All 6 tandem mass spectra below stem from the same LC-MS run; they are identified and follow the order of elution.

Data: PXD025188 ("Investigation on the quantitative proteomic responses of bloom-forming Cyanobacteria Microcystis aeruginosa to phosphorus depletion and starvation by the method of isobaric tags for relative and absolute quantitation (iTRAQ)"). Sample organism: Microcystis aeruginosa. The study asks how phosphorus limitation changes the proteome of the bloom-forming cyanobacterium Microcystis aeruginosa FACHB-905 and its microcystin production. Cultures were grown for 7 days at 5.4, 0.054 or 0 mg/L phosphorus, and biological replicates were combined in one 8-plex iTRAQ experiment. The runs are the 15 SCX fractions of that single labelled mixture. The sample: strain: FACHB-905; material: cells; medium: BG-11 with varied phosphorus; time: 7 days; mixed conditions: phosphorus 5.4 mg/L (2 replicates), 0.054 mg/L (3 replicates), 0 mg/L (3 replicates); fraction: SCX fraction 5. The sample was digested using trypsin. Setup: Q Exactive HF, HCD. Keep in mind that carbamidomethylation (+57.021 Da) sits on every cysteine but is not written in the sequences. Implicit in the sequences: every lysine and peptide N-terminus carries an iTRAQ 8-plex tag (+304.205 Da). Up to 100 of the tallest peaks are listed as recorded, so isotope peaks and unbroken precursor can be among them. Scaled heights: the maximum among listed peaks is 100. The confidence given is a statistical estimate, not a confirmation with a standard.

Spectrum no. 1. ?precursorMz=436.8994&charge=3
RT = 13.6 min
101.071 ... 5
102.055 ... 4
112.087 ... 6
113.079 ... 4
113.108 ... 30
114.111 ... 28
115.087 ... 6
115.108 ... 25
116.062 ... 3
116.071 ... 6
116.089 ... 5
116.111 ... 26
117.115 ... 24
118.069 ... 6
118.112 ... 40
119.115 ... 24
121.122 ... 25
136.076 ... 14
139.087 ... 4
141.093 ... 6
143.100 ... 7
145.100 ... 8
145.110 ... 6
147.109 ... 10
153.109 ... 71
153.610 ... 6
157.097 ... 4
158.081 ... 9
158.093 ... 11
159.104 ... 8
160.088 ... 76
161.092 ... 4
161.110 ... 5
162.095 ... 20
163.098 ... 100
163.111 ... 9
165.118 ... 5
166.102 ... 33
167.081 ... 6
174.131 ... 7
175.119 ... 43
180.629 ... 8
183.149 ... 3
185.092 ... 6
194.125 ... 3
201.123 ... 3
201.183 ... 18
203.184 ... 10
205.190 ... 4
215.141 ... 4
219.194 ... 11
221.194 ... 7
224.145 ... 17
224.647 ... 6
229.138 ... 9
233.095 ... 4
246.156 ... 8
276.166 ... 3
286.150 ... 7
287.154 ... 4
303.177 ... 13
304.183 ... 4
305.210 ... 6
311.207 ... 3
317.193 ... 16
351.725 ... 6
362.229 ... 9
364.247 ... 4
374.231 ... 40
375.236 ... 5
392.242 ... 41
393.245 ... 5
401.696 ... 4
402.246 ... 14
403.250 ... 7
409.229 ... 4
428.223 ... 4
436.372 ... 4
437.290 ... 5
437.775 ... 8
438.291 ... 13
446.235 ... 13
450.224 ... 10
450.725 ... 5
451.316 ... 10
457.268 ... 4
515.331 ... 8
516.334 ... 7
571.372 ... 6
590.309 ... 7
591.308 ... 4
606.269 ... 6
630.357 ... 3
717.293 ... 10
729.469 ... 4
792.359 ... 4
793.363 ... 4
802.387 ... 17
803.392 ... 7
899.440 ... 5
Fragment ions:
175.119  y1
392.242  b1
118.112  reporter ion
113.108  reporter ion
114.111  reporter ion
116.111  reporter ion
115.108  reporter ion
121.122  reporter ion
117.115  reporter ion
119.115  reporter ion
802.387  y7-H2O
317.193  y3
446.235  y4
158.093  y1-NH3
450.224  y8-H2O^2
246.156  y2
803.392  y7-H2O 13C
112.087  imm R-NH3
606.269  y5
450.725  y8-H2O^2 13C
899.440  y8-H2O
393.245  b1 13C
364.247  a1
428.223  y4-H2O
401.696  y7-H2O^2
102.055  imm E
Top hit: SPLTCEAAR
Estimated probability: 99%
Alternative assignments: nothing close
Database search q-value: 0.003

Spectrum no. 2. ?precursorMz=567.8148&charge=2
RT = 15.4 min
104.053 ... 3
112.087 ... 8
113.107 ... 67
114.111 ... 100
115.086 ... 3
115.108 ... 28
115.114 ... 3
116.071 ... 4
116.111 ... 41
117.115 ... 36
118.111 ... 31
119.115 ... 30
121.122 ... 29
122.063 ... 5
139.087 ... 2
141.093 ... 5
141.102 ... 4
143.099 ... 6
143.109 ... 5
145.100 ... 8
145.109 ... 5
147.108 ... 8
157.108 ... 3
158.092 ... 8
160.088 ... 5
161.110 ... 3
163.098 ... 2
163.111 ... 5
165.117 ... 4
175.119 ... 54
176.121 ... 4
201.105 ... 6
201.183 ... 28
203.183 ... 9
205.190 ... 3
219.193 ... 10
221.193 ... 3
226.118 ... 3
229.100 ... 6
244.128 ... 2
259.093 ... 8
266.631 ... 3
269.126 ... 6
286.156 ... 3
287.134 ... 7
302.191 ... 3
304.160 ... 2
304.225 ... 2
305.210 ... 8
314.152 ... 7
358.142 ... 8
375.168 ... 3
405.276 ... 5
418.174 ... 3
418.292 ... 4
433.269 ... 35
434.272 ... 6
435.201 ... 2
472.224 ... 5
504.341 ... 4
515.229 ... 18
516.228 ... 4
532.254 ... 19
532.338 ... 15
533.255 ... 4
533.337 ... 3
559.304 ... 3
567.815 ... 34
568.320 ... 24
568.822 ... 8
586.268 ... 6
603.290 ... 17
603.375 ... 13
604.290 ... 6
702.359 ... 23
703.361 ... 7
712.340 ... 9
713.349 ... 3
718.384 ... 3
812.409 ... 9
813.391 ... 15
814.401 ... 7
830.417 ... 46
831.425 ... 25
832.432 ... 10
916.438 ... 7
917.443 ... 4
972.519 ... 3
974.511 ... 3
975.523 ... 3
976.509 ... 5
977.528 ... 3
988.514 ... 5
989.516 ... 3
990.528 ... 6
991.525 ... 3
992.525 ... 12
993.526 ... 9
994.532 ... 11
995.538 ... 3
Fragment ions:
114.111  reporter ion
113.107  reporter ion
175.119  y1
116.111  reporter ion
117.115  reporter ion
433.269  b1
567.815  p^2
118.111  reporter ion
119.115  reporter ion
121.122  reporter ion
115.108  reporter ion
568.320  p^2 13C
702.359  y6
532.254  y4
515.229  y4-NH3
603.290  y5
532.338  b2
603.375  b3
568.822  p^2 13C2
305.210  tag ion
358.142  int(PME)
158.092  y1-NH3
112.087  imm R-NH3
703.361  y6 13C
287.134  y2-NH3
604.290  y5 13C
586.268  y5-NH3
434.272  b1 13C
405.276  a1
516.228  y4-NH3 13C
533.255  y4 13C
176.121  y1 13C
504.341  a2
418.174  y3-NH3
104.053  imm M
559.304  p-NH3^2
266.631  y4^2
115.114  reporter ion
533.337  b2 13C
157.108  y1-H2O
304.160  y2
435.201  y3
Top hit: QVAPMER
Estimated probability: 99%
Alternative assignments: nothing close
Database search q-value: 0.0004

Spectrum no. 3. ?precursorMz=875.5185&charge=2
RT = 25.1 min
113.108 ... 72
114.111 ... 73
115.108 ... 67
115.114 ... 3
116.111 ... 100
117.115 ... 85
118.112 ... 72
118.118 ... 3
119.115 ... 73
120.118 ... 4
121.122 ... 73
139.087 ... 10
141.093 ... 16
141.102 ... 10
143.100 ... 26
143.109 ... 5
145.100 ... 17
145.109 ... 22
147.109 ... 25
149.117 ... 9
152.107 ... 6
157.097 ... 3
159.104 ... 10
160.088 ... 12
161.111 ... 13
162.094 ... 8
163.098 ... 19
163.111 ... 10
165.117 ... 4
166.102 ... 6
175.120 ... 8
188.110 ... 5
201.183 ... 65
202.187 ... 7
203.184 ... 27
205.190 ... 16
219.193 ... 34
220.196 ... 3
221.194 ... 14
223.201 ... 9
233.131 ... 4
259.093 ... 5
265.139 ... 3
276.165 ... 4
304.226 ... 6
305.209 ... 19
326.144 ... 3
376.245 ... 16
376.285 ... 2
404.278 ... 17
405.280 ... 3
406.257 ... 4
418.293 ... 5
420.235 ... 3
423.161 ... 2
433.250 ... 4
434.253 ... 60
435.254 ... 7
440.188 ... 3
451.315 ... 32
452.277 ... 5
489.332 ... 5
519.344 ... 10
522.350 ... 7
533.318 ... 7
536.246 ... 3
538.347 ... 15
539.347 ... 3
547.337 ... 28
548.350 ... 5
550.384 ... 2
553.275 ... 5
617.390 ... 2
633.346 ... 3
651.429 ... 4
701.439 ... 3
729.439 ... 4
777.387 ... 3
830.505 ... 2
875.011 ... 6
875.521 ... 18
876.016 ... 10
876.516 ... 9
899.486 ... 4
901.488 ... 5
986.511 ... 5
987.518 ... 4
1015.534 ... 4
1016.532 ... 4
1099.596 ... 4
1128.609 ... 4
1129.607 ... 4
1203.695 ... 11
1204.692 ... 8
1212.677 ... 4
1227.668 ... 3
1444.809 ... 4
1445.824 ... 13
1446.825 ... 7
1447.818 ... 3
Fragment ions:
116.111  reporter ion
117.115  reporter ion
114.111  reporter ion
121.122  reporter ion
119.115  reporter ion
113.108  reporter ion
118.112  reporter ion
115.108  reporter ion
434.253  b1
451.315  y1
547.337  b2
305.209  tag ion
538.347  y2
1203.695  y9
519.344  a2
1204.692  y9 13C
435.254  b1 13C
986.511  b7
406.257  a1
987.518  b7 13C
1099.596  b8
651.429  y3
1212.677  b9
120.118  reporter ion
115.114  reporter ion
539.347  y2 13C
440.188  int(PGGNN)
326.144  int(PGGN)
118.118  reporter ion
Top hit: ELPGGNNLISK
Estimated probability: 99%
Alternative assignments: nothing close
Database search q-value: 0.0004

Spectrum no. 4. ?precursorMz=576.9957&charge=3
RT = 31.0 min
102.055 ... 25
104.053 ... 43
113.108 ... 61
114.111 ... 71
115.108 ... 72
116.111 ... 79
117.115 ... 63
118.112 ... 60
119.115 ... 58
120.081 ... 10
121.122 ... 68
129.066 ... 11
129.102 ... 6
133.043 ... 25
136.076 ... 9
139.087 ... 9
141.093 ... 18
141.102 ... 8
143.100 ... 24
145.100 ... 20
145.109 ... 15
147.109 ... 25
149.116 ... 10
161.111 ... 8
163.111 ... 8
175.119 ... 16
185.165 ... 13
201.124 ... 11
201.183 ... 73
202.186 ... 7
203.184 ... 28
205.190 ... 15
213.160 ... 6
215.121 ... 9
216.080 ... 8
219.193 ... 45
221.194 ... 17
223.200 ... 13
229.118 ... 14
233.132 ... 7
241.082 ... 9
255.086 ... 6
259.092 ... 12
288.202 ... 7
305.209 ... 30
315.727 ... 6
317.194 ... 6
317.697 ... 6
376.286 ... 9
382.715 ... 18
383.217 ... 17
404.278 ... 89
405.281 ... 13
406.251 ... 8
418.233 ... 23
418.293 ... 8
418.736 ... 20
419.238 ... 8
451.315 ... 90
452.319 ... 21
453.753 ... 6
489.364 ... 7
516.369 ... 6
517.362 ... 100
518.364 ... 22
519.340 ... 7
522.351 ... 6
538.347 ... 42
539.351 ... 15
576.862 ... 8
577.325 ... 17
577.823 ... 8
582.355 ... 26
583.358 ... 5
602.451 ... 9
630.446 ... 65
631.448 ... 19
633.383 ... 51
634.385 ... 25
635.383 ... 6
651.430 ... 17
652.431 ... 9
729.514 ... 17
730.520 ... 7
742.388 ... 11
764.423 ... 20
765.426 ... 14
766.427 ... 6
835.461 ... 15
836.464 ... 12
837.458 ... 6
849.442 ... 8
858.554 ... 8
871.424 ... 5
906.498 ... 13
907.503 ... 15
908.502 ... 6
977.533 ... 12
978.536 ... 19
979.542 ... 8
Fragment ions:
517.362  b2
451.315  y1
404.278  b1
116.111  reporter ion
115.108  reporter ion
114.111  reporter ion
121.122  reporter ion
630.446  b3
117.115  reporter ion
113.108  reporter ion
118.112  reporter ion
119.115  reporter ion
104.053  imm M
305.209  tag ion
582.355  y2
133.043  imm C(cam)
102.055  imm E
518.364  b2 13C
452.319  y1 13C
631.448  b3 13C
729.514  b4
405.281  b1 13C
742.388  y3
602.451  a3
376.286  a1
858.554  b5
489.364  a2
730.520  b4 13C
583.358  y2 13C
871.424  y4
Top hit: VIIVEECMK
Estimated probability: 99%
Alternative assignments: nothing close
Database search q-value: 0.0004
Probable co-eluting peptide: TLNMAAAVISK/3 at m/z 576.35, with b2 519.340, y2 538.347, b3 633.383, y3 651.430, b4 764.423, b5 835.461, b6 906.498, b7 977.533

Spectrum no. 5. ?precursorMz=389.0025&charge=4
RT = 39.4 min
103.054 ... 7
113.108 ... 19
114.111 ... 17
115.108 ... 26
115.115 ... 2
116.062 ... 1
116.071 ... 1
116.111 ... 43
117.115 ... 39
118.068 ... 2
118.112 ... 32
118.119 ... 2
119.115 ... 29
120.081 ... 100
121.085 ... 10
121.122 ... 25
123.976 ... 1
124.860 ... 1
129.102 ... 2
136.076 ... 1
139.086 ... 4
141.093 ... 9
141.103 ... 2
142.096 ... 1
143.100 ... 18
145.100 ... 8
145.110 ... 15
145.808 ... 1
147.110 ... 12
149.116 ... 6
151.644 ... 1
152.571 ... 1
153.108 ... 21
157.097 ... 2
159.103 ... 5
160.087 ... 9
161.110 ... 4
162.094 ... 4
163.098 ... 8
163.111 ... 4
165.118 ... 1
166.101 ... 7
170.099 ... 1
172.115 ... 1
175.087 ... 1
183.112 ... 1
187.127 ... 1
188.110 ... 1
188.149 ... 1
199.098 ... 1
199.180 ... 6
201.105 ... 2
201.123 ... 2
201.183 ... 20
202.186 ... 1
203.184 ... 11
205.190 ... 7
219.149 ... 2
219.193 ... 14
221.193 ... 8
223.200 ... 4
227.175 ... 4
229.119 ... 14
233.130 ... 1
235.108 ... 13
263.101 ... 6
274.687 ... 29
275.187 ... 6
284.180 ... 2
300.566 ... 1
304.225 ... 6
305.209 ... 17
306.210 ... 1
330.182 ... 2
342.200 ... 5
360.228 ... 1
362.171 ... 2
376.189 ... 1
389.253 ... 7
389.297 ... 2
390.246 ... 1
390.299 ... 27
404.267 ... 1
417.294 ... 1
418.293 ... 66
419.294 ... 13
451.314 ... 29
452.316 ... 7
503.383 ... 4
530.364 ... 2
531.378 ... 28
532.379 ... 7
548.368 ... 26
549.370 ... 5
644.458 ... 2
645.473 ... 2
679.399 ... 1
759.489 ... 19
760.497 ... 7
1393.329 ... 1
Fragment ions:
418.293  b1
116.111  reporter ion
117.115  reporter ion
118.112  reporter ion
274.687  y2^2
119.115  reporter ion
451.314  y1
531.378  b2
115.108  reporter ion
548.368  y2
121.122  reporter ion
113.108  reporter ion
759.489  b4
305.209  tag ion
114.111  reporter ion
419.294  b1 13C
532.379  b2 13C
452.316  y1 13C
760.497  b4 13C
275.187  y2^2 13C
342.200  int(IID)
549.370  y2 13C
503.383  a2
644.458  b3
362.171  int(DFV)
115.115  reporter ion
118.119  reporter ion
306.210  tag ion 13C
Top hit: LIIDFVPK
Estimated probability: 99%
Alternative assignments: nothing close
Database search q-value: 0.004

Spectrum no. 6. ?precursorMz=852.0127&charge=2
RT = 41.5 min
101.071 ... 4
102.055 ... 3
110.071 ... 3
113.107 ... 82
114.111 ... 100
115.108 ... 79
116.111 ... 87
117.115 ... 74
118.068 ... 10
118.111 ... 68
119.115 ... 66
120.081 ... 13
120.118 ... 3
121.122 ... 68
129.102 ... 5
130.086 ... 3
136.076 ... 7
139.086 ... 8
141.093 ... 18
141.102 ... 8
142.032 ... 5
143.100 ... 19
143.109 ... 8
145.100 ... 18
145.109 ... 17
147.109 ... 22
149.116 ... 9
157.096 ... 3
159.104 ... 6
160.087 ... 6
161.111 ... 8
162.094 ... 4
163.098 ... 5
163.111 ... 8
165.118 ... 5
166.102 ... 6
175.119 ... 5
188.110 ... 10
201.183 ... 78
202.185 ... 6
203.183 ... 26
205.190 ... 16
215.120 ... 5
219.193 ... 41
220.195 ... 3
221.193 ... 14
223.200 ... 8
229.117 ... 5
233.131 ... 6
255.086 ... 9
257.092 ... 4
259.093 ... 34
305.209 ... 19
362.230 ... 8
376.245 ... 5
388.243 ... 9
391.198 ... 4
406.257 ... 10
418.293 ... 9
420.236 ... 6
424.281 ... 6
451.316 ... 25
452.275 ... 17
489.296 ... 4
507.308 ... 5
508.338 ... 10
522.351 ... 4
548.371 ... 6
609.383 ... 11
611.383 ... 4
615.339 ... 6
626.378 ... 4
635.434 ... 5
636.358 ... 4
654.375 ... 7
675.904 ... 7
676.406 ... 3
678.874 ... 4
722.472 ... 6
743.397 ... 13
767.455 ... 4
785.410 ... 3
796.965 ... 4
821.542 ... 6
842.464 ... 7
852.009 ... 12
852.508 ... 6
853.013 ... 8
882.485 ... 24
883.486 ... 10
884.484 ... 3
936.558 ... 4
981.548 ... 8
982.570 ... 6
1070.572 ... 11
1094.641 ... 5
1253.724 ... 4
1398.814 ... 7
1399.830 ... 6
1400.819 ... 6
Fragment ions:
114.111  reporter ion
116.111  reporter ion
113.107  reporter ion
115.108  reporter ion
117.115  reporter ion
118.111  reporter ion
121.122  reporter ion
119.115  reporter ion
451.316  y1
882.485  b5
305.209  tag ion
852.009  p^2
609.383  y3
883.486  b5 13C
508.338  y2
406.257  b1
981.548  b6
853.013  p^2 13C2
654.375  b3
852.508  p^2 13C
722.472  y4
821.542  y5
1094.641  b7
507.308  b2
489.296  b2-H2O
636.358  b3-H2O
767.455  b4
626.378  a3
936.558  y6
884.484  b5 13C2
120.118  reporter ion
Top hit: TTFLDVITGK
Estimated probability: 99%
Alternative assignments: nothing close
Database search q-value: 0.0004